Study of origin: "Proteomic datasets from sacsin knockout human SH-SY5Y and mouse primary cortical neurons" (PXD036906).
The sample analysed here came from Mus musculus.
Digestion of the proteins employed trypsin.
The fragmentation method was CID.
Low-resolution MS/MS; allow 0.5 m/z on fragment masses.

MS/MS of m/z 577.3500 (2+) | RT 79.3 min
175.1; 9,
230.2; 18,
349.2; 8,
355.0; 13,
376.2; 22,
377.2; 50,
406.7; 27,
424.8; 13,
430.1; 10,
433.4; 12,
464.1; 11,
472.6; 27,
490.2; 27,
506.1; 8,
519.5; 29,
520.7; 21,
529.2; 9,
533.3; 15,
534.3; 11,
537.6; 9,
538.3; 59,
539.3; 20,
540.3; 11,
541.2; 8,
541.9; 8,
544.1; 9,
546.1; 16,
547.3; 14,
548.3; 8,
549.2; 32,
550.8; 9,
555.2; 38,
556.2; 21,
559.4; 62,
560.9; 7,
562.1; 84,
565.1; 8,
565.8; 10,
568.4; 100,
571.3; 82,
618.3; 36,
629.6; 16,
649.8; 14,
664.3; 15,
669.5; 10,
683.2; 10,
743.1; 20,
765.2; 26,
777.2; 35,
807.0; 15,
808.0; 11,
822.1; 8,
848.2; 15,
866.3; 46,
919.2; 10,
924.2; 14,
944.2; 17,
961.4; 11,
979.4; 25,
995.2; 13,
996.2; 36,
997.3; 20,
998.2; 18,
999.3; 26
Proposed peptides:
#1 [TMT6plex]-FLQFTLR [near certain]
Modifications: a TMT 6/10/11-plex tag on the N-terminus; Molecular formula: C53[13C]4H89N12[15N]O12; Precursor mass error: -0.3 ppm; Matched intensity: 27%; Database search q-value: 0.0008; Species: Mus musculus; Residues whose order the peaks leave open: none
Marked peaks:
m/z 568.4: precursor-H2O++
m/z 377.2: b1
m/z 866.3: b5
m/z 618.3: b3
m/z 777.2: y6
m/z 490.2: b2
m/z 765.2: b4
m/z 979.4: b6
m/z 664.3: y5
m/z 961.4: b6-H2O
m/z 175.1: y1
m/z 349.2: a1